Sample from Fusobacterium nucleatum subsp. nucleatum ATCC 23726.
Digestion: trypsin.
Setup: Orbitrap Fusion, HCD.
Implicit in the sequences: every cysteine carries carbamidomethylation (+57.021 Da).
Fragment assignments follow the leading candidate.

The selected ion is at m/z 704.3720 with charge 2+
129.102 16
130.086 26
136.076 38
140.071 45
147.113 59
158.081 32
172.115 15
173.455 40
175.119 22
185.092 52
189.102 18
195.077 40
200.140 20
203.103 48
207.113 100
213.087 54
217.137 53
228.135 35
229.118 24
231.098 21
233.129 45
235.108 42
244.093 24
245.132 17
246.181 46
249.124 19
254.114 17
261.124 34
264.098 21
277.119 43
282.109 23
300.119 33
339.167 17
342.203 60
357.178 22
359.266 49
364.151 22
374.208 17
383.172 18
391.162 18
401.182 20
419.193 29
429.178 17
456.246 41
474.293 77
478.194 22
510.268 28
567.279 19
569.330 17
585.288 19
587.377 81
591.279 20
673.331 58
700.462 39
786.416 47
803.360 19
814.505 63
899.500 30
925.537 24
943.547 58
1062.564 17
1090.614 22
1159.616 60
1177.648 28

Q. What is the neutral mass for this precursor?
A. Mass (neutral) 1406.729 Da, computed as (m/z − 1.00728) × 2.

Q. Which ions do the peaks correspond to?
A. 147.113 (y1 +K) | 246.181 (y2 +V) | 359.266 (y3 +L) | 474.293 (y4 +D) | 587.377 (y5 +I) | 700.462 (y6 +I) | 814.505 (y7 +N) | 943.547 (y8 +E) | 1090.614 (y9 +F) | 1177.648 (y10 +S) | 231.098 (b2 +ET) | 129.102 (y1-H2O) | 130.086 (y1-NH3) | 925.537 (y8-H2O) | 213.087 (b2-H2O) | 300.119 (b3-H2O) | 803.360 (b7-H2O) | 203.103 (a2) | 339.167 (ENI-H2O internal) | 342.203 (IID internal) | 357.178 (ENI internal) | 364.151 (SFE internal) | 391.162 (FEN internal) | 456.246 (NIID internal) | 478.194 (SFEN internal)

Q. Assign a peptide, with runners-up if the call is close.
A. ETSFENIIDLVK [confident]
Further peaks fit a co-eluting peptide: MLSFEGNTAPYLLYTYAR (3+), giving 175.119 (y1) | 245.132 (b2) | 510.268 (y4) | 673.331 (y5) | 786.416 (y6) | 899.500 (y7) | 1062.564 (y8) | 1159.616 (y9)